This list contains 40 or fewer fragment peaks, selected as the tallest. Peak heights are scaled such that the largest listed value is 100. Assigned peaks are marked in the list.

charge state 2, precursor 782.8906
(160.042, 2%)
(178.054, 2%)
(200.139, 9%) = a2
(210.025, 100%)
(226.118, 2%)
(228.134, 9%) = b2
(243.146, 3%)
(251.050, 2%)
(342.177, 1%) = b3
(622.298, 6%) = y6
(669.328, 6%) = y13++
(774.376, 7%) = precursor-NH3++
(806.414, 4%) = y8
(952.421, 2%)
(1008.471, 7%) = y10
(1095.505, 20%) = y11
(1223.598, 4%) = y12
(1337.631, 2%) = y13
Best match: NLNKSSDALGTTMGR - 0.90
Modified residues: none; Molecular formula: C62H109N21O24S; Monoisotopic mass: 1563.7675 Da; Error: -0.5 ppm; Share of listed intensity explained: 40%; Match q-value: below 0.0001; From protein: Flagellin (fliC, Q88ES5); Residues: 17-31; Taxon: Pseudomonas putida

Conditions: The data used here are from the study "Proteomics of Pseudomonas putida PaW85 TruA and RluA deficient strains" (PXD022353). Sample: Pseudomonas putida KT2440. The sample: strain: PaW85 (KT2440 isogenic); material: whole cells; genotype: rluA deletion; medium: M9 glucose + casamino acids; time: mid-log phase. Proteins were proteolysed with trypsin. Note that the instrument was LTQ Orbitrap XL.